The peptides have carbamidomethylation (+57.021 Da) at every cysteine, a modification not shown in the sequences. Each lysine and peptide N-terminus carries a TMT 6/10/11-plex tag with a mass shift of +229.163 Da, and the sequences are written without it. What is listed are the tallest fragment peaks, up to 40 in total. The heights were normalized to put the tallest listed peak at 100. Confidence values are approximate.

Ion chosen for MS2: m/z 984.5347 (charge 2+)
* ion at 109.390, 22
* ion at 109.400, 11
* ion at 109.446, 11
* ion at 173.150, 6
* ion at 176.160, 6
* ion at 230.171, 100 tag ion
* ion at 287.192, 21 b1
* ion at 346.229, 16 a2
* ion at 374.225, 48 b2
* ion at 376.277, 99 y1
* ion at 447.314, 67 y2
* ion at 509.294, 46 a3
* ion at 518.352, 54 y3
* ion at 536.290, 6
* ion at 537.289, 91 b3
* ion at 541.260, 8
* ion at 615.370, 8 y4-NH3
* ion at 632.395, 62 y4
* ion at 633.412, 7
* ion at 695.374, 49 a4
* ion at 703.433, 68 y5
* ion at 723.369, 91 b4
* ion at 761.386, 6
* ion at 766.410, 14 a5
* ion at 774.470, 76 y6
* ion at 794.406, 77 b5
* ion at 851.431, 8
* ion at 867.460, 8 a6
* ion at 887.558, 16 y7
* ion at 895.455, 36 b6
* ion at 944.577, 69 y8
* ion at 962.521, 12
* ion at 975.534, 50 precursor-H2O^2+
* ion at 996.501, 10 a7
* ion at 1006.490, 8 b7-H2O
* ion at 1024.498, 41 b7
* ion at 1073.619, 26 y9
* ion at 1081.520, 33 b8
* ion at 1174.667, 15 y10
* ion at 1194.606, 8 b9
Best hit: GSYWATEGLAANAAK (99%)
Mods: only the fixed ones
Calculated mass: 1967.0518 Da
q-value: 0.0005
Observed mass: 1967.055 Da

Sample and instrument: Species of origin: Chlamydomonas reinhardtii. Experimental condition: material: extracellular vesicles from culture medium. The enzyme used for digestion was trypsin. The spectra come from Orbitrap Fusion, and fragmentation was by HCD.